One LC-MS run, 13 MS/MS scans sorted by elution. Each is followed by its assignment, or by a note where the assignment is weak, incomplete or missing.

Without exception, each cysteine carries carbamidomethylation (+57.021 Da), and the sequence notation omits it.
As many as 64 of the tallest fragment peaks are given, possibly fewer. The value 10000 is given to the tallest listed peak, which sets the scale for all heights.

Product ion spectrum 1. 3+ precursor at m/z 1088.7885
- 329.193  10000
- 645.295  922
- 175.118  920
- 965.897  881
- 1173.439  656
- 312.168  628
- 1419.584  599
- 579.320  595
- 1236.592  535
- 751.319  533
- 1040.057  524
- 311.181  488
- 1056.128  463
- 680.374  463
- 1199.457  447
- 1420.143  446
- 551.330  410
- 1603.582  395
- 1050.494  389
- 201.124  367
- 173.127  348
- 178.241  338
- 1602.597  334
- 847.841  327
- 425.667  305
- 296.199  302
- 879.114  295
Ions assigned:
ion	m/z
y1	175.118
y3	329.193
y7	645.295
b2	201.124
b5	579.320
b6	680.374
b11	1236.592
y3-H2O	311.181
y3-NH3	312.168
y15-H3PO4++	751.319
y19-H3PO4++	965.897
b3-H2O	296.199
b27-H3PO4++	1419.584
a2	173.127
a5	551.330
precursor-H3PO4+++	1056.128
First choice: LSLQHTQQNADGQEDGESERNS[Phospho]DGSGDPGR
Confidence in the match: toss-up
Alternative assignments: LSLQHTQQNADGQEDGES[Phospho]ERNSDGSGDPGR - toss-up
Neutral mass: 3263.344 Da

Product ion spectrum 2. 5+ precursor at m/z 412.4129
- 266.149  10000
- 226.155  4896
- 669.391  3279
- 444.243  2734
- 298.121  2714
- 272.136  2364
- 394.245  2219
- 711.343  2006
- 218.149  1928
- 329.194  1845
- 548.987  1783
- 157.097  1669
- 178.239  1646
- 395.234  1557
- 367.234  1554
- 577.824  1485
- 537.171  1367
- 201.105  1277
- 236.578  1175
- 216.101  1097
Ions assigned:
ion	m/z
y2	218.149
y4	444.243
y6	669.391
y10++	577.824
b3-H3PO4	298.121
First choice: S[Phospho]PMPKSPVEEVKPKPEAK
Confidence in the match: likely
Alternative assignments: SPMPKS[Phospho]PVEEVKPKPEAK - long shot
Neutral mass: 2057.028 Da

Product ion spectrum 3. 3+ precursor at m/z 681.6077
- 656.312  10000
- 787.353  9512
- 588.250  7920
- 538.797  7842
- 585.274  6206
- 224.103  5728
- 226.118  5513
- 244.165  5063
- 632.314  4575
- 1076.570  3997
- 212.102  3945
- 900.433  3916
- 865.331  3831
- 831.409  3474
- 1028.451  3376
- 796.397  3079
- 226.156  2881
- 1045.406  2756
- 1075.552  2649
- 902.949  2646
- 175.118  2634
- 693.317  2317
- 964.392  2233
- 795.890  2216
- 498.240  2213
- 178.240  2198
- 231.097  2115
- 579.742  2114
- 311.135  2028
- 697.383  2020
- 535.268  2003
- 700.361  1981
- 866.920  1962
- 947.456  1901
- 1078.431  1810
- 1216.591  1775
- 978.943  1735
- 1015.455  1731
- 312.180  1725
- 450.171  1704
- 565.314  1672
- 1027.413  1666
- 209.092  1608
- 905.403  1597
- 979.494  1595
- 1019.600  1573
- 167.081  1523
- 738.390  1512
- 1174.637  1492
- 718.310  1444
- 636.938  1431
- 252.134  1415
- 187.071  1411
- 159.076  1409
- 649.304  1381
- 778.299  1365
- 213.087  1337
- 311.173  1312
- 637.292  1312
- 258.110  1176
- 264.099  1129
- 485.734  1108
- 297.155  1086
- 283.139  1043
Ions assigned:
ion	m/z
y1	175.118
y2	312.180
y4	498.240
y5	585.274
y6	656.312
y7	787.353
y8	900.433
y11	1216.591
b3-H3PO4	224.103
b4-H3PO4	311.135
b11-H3PO4	1045.406
First choice: S[Phospho]GPSGNSCTSQLMASGEHR
Confidence in the match: long shot
Alternative assignments: SGPS[Phospho]GNSCTSQLMASGEHR - long shot; SGPSGNS[Phospho]CTSQLMASGEHR - long shot; SGPSGNSCTS[Phospho]QLMASGEHR - long shot
Neutral mass: 2041.801 Da

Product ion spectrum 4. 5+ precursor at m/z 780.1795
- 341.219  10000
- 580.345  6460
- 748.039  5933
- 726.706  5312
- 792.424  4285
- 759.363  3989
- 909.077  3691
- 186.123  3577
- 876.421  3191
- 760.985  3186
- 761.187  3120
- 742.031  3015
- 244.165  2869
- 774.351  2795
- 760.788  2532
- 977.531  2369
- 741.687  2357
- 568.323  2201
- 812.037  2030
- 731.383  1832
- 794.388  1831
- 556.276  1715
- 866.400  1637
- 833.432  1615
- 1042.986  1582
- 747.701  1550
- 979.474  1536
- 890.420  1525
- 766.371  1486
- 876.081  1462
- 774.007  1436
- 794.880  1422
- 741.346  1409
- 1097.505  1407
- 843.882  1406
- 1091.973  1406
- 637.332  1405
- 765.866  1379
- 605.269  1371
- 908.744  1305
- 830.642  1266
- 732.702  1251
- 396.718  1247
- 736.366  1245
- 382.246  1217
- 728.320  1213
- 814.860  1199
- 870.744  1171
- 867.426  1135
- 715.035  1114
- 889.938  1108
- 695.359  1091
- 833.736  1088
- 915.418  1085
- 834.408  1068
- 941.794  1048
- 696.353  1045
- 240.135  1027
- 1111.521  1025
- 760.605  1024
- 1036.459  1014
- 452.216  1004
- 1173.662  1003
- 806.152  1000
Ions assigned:
ion	m/z
y2	244.165
y3	341.219
y6	580.345
y8	792.424
y8++	396.718
y10	977.531
y12	1173.662
b10++	605.269
b14++	814.860
b20++	1091.973
b20+++	728.320
b21+++	774.007
b24+++	908.744
b10-H3PO4++	556.276
b14-H3PO4++	765.866
b20-H3PO4++	1042.986
b21-H3PO4++	1111.521
internal-PAA	240.135
internal-PVGK	382.246
internal-PDPAA	452.216
b14-H3PO4++ M+1	766.371
b24+++ M+1	909.077
First choice: LSRGS[Phospho]IDREDGSFQGPTGNQHIYQPVGKPDPAAPPK
Confidence in the match: toss-up
Alternative assignments: LS[Phospho]RGSIDREDGSFQGPTGNQHIYQPVGKPDPAAPPK - toss-up
Neutral mass: 3895.861 Da

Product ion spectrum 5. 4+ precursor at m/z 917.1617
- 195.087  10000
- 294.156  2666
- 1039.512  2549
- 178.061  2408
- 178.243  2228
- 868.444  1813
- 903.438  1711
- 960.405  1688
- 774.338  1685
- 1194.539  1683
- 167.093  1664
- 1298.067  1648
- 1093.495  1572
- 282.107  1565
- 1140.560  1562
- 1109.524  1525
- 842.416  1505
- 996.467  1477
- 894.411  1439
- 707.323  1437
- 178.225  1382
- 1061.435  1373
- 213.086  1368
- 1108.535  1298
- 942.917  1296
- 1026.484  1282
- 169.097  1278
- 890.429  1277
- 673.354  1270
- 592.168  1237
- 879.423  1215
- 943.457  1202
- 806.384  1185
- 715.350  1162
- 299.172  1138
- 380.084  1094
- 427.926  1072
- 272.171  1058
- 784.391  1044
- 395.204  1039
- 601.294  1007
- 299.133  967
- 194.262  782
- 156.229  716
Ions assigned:
ion	m/z
y9	1039.512
b2	195.087
b3	294.156
b4	395.204
b11++	601.294
b16++	842.416
y10-H3PO4	1108.535
y17-H3PO4++	942.917
a2	167.093
internal-PDS[Phospho]	380.084
internal-PDS[Phospho]PD	592.168
First choice: GHVTWSLHGPENATPVPDS[Phospho]PDGKS[Phospho]PDNHSQTLK
Confidence in the match: toss-up
Alternative assignments: nothing close
Neutral mass: 3664.618 Da

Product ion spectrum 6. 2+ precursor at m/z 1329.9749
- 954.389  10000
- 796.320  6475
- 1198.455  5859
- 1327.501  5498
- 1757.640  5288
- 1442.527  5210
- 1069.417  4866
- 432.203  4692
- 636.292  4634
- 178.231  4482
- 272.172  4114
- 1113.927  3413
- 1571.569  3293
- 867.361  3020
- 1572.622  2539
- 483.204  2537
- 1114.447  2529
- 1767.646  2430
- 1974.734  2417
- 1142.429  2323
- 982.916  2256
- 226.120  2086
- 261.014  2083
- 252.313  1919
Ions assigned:
ion	m/z
y2	272.172
y3	432.203
y5	636.292
y6	796.320
y7	867.361
y8	954.389
y9	1069.417
y10	1198.455
y11	1327.501
y12	1442.527
y13	1571.569
y15	1757.640
b5-H3PO4	483.204
First choice: VCGPS[Phospho]SSFGEEDEEDSACGFCPR
Confidence in the match: toss-up
Alternative assignments: VCGPSS[Phospho]SFGEEDEEDSACGFCPR - long shot; VCGPSSS[Phospho]FGEEDEEDSACGFCPR - long shot
Neutral mass: 2657.935 Da

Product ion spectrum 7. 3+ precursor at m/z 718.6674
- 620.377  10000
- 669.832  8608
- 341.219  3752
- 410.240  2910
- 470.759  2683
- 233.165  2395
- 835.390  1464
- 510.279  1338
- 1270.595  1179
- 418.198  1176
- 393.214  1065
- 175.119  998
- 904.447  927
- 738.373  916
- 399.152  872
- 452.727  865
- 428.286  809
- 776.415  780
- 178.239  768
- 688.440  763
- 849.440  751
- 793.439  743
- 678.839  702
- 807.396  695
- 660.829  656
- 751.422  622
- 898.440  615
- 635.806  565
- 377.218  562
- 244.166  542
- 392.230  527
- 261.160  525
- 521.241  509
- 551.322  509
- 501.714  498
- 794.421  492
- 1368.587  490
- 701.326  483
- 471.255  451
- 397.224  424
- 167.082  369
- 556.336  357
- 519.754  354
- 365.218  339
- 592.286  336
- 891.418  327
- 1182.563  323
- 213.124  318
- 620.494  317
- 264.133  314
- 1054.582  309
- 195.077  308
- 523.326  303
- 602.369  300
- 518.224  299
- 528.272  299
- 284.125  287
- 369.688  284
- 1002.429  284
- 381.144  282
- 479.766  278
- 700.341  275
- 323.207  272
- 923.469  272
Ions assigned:
ion	m/z
y1	175.119
y4	510.279
y6	738.373
y6++	369.688
y8	1002.429
y8++	501.714
b2	261.160
b6	688.440
y7-H3PO4	807.396
y8-H3PO4	904.447
y8-H3PO4++	452.727
y12-H3PO4	1368.587
y16-H3PO4++	898.440
b10-H3PO4	1054.582
a2	233.165
First choice: FILSKVPS[Phospho]EAPS[Phospho]PMPTHR
Confidence in the match: very likely
Alternative assignments: nothing close
Monoisotopic mass: 2152.9782 Da; Mass error: +1.0 ppm; Cleavages seen: 6 of 17; Neutral mass: 2152.980 Da

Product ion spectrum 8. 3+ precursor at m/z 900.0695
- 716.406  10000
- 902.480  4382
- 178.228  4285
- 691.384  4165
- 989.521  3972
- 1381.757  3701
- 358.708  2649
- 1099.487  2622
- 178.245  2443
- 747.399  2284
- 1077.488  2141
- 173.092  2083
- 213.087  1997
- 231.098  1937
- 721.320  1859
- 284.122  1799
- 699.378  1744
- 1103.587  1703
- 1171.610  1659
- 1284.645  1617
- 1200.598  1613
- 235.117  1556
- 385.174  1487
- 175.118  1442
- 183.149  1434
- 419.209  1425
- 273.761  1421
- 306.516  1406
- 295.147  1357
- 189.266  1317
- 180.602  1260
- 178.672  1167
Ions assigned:
ion	m/z
y6	716.406
y6++	358.708
y7	902.480
y8	989.521
b2	173.092
y6-NH3	699.378
y10-H3PO4	1171.610
y12-H3PO4	1381.757
y12-H3PO4++	691.384
b3-H2O	284.122
b4-H2O	385.174
internal-TE-H2O	213.087
internal-TE	231.098
First choice: ATETAEEEDDQPLS[Phospho]LSWPTNTRK
Confidence in the match: very likely
Alternative assignments: nothing close
Monoisotopic mass: 2697.1807 Da; Mass error: +2.2 ppm; Cleavages seen: 4 of 22; Neutral mass: 2697.187 Da

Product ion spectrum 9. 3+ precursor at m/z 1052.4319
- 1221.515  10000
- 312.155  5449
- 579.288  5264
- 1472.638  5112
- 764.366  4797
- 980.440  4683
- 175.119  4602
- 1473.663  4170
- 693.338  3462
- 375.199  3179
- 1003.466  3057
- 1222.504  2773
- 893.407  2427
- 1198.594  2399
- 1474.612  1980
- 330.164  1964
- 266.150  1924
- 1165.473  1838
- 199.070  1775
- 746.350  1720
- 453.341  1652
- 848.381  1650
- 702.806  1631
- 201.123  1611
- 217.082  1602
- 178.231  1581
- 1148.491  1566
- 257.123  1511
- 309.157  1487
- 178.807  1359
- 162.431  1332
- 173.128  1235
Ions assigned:
ion	m/z
y1	175.119
y3	375.199
y5	579.288
y6	693.338
y7	764.366
y8	893.407
y9	980.440
b2	217.082
b3	330.164
y7-H2O	746.350
y12-H3PO4	1221.515
b2-H2O	199.070
b3-H2O	312.155
internal-SL-CO	173.128
internal-SL	201.123
internal-AQG	257.123
First choice: ESLAQGPDAATADELSS[Phospho]LGS[Phospho]DSEANGFAER
Confidence in the match: toss-up
Alternative assignments: ESLAQGPDAATADELS[Phospho]SLGS[Phospho]DSEANGFAER - long shot; ESLAQGPDAAT[Phospho]ADELSSLGS[Phospho]DSEANGFAER - long shot
Neutral mass: 3154.274 Da

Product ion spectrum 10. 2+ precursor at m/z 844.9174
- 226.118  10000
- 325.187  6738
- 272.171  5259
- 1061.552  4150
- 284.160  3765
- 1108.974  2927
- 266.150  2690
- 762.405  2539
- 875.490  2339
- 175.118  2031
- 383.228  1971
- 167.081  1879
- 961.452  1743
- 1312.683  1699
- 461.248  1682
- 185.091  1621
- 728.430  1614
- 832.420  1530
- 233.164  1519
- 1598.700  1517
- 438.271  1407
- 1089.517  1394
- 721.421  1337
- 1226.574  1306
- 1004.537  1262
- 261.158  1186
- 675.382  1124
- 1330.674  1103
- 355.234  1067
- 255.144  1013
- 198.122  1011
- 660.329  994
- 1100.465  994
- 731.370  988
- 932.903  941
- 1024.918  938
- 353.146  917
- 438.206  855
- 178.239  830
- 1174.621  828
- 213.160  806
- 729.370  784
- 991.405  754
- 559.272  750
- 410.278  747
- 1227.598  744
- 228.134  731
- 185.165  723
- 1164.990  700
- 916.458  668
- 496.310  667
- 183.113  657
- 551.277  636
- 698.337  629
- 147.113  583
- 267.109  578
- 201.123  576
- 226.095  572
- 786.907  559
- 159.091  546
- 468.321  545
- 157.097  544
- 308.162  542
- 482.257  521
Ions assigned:
ion	m/z
y1	175.118
y4	461.248
y6	675.382
y7	762.405
y8	875.490
y9	1004.537
y10	1061.552
y11	1174.621
b2	261.158
y13-H3PO4	1330.674
a2	233.164
First choice: LFS[Phospho]SLGELSTISAQR
Confidence in the match: toss-up
Alternative assignments: LFSS[Phospho]LGELSTISAQR - toss-up
Neutral mass: 1687.820 Da

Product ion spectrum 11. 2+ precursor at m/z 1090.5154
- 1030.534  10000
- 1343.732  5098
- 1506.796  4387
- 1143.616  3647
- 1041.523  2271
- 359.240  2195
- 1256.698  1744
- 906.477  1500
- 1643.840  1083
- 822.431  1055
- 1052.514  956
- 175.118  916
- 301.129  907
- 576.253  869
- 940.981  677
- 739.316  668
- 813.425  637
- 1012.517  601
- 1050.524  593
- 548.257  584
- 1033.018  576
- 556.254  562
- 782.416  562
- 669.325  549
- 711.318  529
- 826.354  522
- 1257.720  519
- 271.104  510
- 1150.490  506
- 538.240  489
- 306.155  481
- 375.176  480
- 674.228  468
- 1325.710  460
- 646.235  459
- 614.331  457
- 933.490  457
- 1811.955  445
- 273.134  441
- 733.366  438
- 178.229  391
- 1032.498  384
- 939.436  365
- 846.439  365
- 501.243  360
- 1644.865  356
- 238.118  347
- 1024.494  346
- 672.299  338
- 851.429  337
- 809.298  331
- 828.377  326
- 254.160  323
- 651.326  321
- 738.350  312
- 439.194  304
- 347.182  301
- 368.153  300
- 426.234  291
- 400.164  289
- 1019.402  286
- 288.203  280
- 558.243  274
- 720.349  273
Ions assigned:
ion	m/z
y1	175.118
y2	288.203
y3	359.240
y6	733.366
y9	1030.534
y10	1143.616
y11	1256.698
y12	1343.732
y13	1506.796
y14++	822.431
y16	1811.955
y16++	906.477
b6	674.228
b10	1150.490
y9-H2O	1012.517
y12-H2O	1325.710
y14-H2O++	813.425
y17-H3PO4++	940.981
b3-H3PO4	271.104
b4-H3PO4	368.153
b5-H3PO4	439.194
b6-H3PO4	576.253
b7-H3PO4	739.316
b8-H3PO4	826.354
b9-H3PO4	939.436
b9-H2O	1019.402
b10-H3PO4	1052.514
a6	646.235
precursor-H3PO4++	1041.523
internal-HY-CO	273.134
internal-HY	301.129
internal-PAH	306.155
internal-PSLQ	426.234
internal-HYSL	501.243
internal-PAHYS	556.254
internal-PSLQMD	672.299
First choice: SNS[Phospho]PAHYSLLPSLQMDALR
Confidence in the match: likely
Alternative assignments: S[Phospho]NSPAHYSLLPSLQMDALR - long shot
Neutral mass: 2179.016 Da

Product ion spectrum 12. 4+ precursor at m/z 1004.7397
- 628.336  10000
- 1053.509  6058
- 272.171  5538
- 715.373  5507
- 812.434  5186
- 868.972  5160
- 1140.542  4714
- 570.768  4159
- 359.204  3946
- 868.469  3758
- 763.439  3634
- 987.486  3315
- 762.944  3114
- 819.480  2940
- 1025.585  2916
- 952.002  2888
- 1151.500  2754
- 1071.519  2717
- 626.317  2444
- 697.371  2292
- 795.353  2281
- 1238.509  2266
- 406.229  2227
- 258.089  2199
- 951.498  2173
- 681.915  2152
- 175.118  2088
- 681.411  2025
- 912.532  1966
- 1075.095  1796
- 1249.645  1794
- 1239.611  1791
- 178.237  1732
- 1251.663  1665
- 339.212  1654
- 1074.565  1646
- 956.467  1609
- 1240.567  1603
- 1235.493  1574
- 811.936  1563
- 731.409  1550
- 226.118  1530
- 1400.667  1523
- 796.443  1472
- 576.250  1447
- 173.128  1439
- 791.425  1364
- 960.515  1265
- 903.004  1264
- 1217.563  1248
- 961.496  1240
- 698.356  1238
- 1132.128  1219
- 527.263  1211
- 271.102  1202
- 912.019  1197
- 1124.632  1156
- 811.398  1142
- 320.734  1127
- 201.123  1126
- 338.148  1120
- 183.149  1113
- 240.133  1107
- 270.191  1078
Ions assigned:
ion	m/z
y1	175.118
y2	272.171
y3	359.204
y6	628.336
y7	795.353
y10	1151.500
y10++	576.250
y11	1238.509
b2	270.191
b6	791.425
b13++	811.936
b14++	868.469
b16++	960.515
b18+++	697.371
y8-H3PO4	796.443
y9-H3PO4	956.467
y10-H3PO4	1053.509
y10-H3PO4++	527.263
y11-H3PO4	1140.542
y11-H3PO4++	570.768
y12-H3PO4	1239.611
b3-H3PO4	339.212
b12-H3PO4++	681.411
b13-H3PO4++	762.944
b14-H3PO4++	819.480
b16-H2O++	951.498
b16-NH3++	952.002
b21-H3PO4++	1132.128
b23-NH3++	1251.663
internal-SI-CO	173.128
internal-SI	201.123
internal-PC	258.089
b12-H3PO4++ M+1	681.915
b13-H3PO4++ M+1	763.439
b14++ M+1	868.972
First choice: RLS[Phospho]LQLPILHHAYLPSIGGVDASCVSPCVS[Phospho]PTASPR
Confidence in the match: near certain
Alternative assignments: nothing close
Monoisotopic mass: 4014.9250 Da; Mass error: +1.2 ppm; Cleavages seen: 13 of 35; Neutral mass: 4014.930 Da

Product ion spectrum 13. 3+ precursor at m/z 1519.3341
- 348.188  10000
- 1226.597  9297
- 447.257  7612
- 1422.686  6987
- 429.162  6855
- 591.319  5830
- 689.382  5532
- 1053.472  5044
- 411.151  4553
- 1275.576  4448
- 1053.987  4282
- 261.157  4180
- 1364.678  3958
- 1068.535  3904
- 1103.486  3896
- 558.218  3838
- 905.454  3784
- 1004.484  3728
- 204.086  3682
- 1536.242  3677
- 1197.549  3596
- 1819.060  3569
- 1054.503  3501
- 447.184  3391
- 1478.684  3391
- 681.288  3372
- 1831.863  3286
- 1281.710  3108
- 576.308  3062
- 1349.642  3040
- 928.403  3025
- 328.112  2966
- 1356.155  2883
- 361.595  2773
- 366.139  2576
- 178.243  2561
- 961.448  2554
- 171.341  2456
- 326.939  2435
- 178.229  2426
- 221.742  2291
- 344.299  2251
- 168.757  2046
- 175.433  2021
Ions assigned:
ion	m/z
y2	261.157
y3	348.188
y4	447.257
y5	576.308
y6	689.382
y8	905.454
y9	1068.535
y10	1197.549
y12	1422.686
y18++	1053.472
y22++	1275.576
y18-H3PO4++	1004.484
y22-H3PO4++	1226.597
y24-H3PO4++	1364.678
y26-H3PO4++	1478.684
y32-H3PO4++	1831.863
b3-H2O	328.112
b4-H2O	429.162
First choice: ESETFSDSS[Phospho]PIEIIDEFPTFVSAKDDS[Phospho]PKEYTDLEVSNK
Confidence in the match: toss-up
Alternative assignments: ESETFSDS[Phospho]SPIEIIDEFPTFVSAKDDS[Phospho]PKEYTDLEVSNK - long shot; ESETFSDSS[Phospho]PIEIIDEFPTFVS[Phospho]AKDDSPKEYTDLEVSNK - long shot
Neutral mass: 4554.980 Da

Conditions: Derived from Mus musculus. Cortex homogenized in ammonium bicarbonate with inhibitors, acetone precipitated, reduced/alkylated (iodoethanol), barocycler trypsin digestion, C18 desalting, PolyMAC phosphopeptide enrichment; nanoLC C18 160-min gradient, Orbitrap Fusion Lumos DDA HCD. The peptides result from digestion with trypsin. Run on Orbitrap Fusion Lumos, fragmented with HCD.